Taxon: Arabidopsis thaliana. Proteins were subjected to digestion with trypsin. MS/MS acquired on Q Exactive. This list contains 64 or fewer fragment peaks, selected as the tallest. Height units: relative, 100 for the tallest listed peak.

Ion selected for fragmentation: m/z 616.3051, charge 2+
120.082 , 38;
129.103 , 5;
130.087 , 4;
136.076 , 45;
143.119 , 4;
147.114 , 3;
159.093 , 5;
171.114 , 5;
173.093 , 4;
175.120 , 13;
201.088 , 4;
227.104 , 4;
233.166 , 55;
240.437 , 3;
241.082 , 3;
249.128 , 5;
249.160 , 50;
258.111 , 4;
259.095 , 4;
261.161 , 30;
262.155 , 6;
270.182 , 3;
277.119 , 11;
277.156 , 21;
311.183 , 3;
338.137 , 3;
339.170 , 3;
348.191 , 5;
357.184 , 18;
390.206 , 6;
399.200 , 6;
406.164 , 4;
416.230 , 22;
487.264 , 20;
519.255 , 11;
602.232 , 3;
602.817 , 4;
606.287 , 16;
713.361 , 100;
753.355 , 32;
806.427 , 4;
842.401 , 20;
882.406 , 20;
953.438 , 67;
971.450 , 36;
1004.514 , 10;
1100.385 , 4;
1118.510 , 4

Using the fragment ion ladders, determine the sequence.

Given a precursor m/z of 616.3051 and a charge of 2+, the neutral mass equals 1230.596 Da.

y ions, from the C-terminus, starting at water plus a proton (19.018):
y1 175.120: +156.102 = R
y2 262.155: +87.035 = S
y4 416.230: +154.075 = tentatively G + P, order unknown
y5 487.264: +71.034 = A
y7 713.361: +226.097 = tentatively E + P, order unknown
y8 842.401: +129.040 = E
y9 971.450: +129.049 = E
y10 1118.510: +147.060 = F
Remainder from the last y ion to MH+: 113.09 = L/I

b fragments, read from the N-terminus, starting with one proton (1.007):
b2 261.161: +260.154 = tentatively F + L/I, order unknown
b3 390.206: +129.045 = E
b4 519.255: +129.049 = E

From these steps alone: LFEE<gap 226.097>A<gap 154.075>SR. I and L are not distinguished.

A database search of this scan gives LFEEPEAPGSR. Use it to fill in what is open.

The gap of 226.097 is PE, calculated 226.095.
The gap of 154.075 is PG, calculated 154.074.
The whole peptide comes to 1230.588 Da, against 1230.596 measured.

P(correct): 0.99
Identified fragments: 120.082 = imm. F; 173.093 = internal EA-28; 175.120 = y1; 201.088 = internal EA; 227.104 = internal EP; 233.166 = a2; 241.082 = internal EE-18; 259.095 = internal EE; 261.161 = b2; 262.155 = y2; 277.119 = internal FE; 357.184 = y7^2; 390.206 = b3; 399.200 = y4-17; 406.164 = internal FEE; 416.230 = y4; 487.264 = y5; 519.255 = b4; 713.361 = y7; 842.401 = y8; 953.438 = y9-18; 971.450 = y9; 1118.510 = y10